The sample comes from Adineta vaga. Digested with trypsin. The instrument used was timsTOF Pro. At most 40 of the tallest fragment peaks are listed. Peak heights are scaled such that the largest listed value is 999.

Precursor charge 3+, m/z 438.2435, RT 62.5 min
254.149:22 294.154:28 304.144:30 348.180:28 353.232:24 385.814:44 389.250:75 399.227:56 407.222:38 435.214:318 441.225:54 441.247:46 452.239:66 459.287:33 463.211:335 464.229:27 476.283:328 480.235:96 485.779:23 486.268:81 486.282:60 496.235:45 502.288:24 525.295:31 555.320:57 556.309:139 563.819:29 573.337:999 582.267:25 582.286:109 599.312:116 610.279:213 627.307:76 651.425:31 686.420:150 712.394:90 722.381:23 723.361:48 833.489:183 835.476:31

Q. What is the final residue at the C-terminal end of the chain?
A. That is arginine (R).

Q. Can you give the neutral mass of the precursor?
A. Take the m/z, subtract 1.00728, multiply what remains by 3, and you get 1311.709 Da.

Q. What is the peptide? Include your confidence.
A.
  WGVHFLPSLTR | almost certain, 99%

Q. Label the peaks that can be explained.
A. y3+ 389.250; y4+ 476.283; y5+ 573.337; y6+ 686.420; y7+ 833.489; y8++ 485.779; y10++ 563.819; b4+ 480.235; b5+ 627.307; y5-H2O+ 555.320; y5-NH3+ 556.309; b6-H2O+ 722.381; a4+ 452.239; a5+ 599.312; GVH internal 294.154; PSLT internal 399.227; GVHF internal 441.225

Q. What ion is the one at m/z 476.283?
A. m/z 476.283, ion y4+, the last 4 residues (SLTR), charge 1+.

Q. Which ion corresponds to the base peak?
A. The annotation at m/z 573.337 is y5+, which stands for the last 5 residues (PSLTR), charge 1+.

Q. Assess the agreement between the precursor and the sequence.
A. The expected m/z is 438.2435, making the error -0.1 ppm.

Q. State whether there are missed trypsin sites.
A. It has none.